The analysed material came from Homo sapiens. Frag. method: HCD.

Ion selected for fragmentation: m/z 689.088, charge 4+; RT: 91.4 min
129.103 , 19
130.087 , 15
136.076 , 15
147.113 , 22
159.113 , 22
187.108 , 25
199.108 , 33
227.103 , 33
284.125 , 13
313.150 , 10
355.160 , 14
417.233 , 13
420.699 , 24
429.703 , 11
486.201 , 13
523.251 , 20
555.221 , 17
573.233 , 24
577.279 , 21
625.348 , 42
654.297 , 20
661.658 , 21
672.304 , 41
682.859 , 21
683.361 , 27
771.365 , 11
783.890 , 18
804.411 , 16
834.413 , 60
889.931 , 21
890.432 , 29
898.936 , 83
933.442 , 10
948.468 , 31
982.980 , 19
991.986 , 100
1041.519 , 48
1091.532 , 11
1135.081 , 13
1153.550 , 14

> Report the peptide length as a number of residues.
A total of 26 residues.

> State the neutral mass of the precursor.
Using (m/z − 1.00728) × 4, the mass is 2752.323 Da.

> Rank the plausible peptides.
PEGAMSVVSVETSDDGTTRRTETTVK, 0.99

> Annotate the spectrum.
{"y1-18": 129.103, "y1-17": 130.087, "y1": 147.113, "int. SV-28": 159.113, "int. SV": 187.108, "a2": 199.108, "b2": 227.103, "b3": 284.125, "b4": 355.160, "y11(3+)": 417.233, "b5": 486.201, "b6-18": 555.221, "b6": 573.233, "y11(2+)": 625.348, "b7-18": 654.297, "y18(3+)": 661.658, "b7": 672.304, "y12(2+)": 682.859, "y12(2+) 13C": 683.361, "b8": 771.365, "y14(2+)": 783.890, "y15(2+)": 834.413, "y16-18(2+)": 889.931, "y16-18(2+) 13C": 890.432, "y16(2+)": 898.936, "y17(2+)": 948.468, "y18-18(2+)": 982.980, "y18(2+)": 991.986, "y19(2+)": 1041.519}

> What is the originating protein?
Catenin delta-1 (CTNND1, O60716), residues 117 to 142.

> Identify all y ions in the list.
y1, y11, y12, y14, y15, y16, y17, y18 and y19.